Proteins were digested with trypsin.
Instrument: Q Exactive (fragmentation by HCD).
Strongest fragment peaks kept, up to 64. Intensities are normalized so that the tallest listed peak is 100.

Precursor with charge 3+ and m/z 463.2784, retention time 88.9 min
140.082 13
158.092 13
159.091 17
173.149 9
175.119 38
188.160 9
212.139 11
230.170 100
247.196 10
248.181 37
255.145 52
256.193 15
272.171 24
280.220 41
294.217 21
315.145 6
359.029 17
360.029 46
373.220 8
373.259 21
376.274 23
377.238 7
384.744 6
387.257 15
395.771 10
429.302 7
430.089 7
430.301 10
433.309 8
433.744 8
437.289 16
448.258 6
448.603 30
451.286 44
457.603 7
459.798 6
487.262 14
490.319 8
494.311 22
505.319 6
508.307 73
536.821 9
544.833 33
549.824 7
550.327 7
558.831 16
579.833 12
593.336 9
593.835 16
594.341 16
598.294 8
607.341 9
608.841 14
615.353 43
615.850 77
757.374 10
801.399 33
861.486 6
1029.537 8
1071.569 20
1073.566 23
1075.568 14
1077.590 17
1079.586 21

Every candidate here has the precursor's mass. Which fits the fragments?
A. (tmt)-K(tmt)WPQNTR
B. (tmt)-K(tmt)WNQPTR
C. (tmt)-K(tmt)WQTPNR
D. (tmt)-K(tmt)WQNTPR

Selected: D, (tmt)-K(tmt)WQNTPR. Counting the matched b and y ions gives 4 for A, 6 for B, 7 for C and 10 for D.

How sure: 99%
Fragment annotation: y1-NH3 158.09, imm(W) 159.09, y1 175.12, cleaved tag 230.17, y2-NH3 255.15, y2 272.17, b1²⁺ 294.22, y3 373.22, b2²⁺ 387.26, b3²⁺ 451.29, precursor-NH3³⁺ 457.60, y4 487.26, b4²⁺ 508.31, b5-H2O²⁺ 549.82, b5-H2O²⁺+i 550.33, b5²⁺ 558.83, y5-NH3 598.29, y6 801.40